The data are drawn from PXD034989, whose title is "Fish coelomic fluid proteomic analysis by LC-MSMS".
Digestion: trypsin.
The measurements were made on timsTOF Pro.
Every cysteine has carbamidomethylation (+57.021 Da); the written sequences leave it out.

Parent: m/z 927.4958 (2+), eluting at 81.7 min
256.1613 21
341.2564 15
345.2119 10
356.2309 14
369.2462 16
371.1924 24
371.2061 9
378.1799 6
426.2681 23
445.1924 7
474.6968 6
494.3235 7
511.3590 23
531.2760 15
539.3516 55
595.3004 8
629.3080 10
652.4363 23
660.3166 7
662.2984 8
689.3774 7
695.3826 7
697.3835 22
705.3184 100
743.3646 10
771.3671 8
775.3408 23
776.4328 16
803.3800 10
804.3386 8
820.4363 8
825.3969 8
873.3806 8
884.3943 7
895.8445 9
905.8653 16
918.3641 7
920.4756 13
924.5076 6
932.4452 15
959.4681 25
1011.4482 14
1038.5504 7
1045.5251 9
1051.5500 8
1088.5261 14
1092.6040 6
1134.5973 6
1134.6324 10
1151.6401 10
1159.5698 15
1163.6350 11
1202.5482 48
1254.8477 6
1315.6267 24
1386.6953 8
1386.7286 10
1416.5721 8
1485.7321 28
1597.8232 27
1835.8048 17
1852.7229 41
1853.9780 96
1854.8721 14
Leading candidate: IAAIGLINEALDEGEPTK
Confidence in the match: secure
Calculated mass: 1852.9782 Da | Precursor mass error: -0.6 ppm | Share of listed intensity explained: 42% | Bonds covered: 10 of 17 | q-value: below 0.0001 | From protein: IQ motif containing GTPase activating protein 1 (iqgap1, A0A8D0AA46) | Neutral mass: 1852.977 Da | Residues the ladder does not order: I1-A3, N8-E9, A10-L11, G14-E15, P16-K18
Marked peaks: 345.2119 (y3) | 531.2760 (y5) | 660.3166 (y6) | 775.3408 (y7) | 959.4681 (y9) | 1202.5482 (y11) | 1315.6267 (y12) | 1485.7321 (y14) | 743.3646 (y14++) | 256.1613 (b3) | 369.2462 (b4) | 426.2681 (b5) | 539.3516 (b6) | 652.4363 (b7) | 511.3590 (a6) | 1853.9780 (prec)